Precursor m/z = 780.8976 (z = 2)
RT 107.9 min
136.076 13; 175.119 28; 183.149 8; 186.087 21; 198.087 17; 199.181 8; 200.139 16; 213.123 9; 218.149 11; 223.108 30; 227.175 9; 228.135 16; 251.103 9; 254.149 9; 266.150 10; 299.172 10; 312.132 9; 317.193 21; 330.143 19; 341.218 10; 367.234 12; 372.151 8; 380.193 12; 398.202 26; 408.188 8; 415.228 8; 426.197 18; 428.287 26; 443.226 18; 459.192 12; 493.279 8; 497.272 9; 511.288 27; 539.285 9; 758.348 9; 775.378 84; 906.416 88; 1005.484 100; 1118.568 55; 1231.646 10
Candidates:
1) GSANLLVMPTMEAAR 99%
Calculated monoisotopic mass: 1559.7800 Da
Precursor error: +0.4 ppm
Intensity explained: 72%
Source protein: NADP-dependent malic enzyme (maeB, B4EY66)
Residues: 690-704
Measured neutral mass: 1559.781 Da
Assigned peaks:
136.076 13 n/a; 175.119 28 y(1)+; 183.149 8 n/a; 186.087 21 internal AN; 198.087 17 b(3)-H2O+; 199.181 8 internal LL-CO; 200.139 16 internal NL-CO; 213.123 9 n/a; 218.149 11 n/a; 223.108 30 n/a; 227.175 9 internal LL; 228.135 16 internal NL; 251.103 9 n/a; 254.149 9 n/a; 266.150 10 n/a; 299.172 10 internal ANL; 312.132 9 b(4)-H2O+; 317.193 21 y(3)+; 330.143 19 b(4)+; 341.218 10 internal NLL; 367.234 12 n/a; 372.151 8 n/a; 380.193 12 n/a; 398.202 26 n/a; 408.188 8 n/a; 415.228 8 a(5)+; 426.197 18 b(5)-NH3+; 428.287 26 n/a; 443.226 18 b(5)+; 459.192 12 internal PTME; 493.279 8 n/a; 497.272 9 n/a; 511.288 27 n/a; 539.285 9 b(6)-NH3+; 758.348 9 y(7)-NH3+; 775.378 84 y(7)+; 906.416 88 y(8)+; 1005.484 100 y(9)+; 1118.568 55 y(10)+; 1231.646 10 y(11)+

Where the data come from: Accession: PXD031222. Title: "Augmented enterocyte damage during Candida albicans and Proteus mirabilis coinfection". The study's record names Candida albicans and Proteus mirabilis HI4320. Proteolysis: trypsin. Run on Q Exactive HF.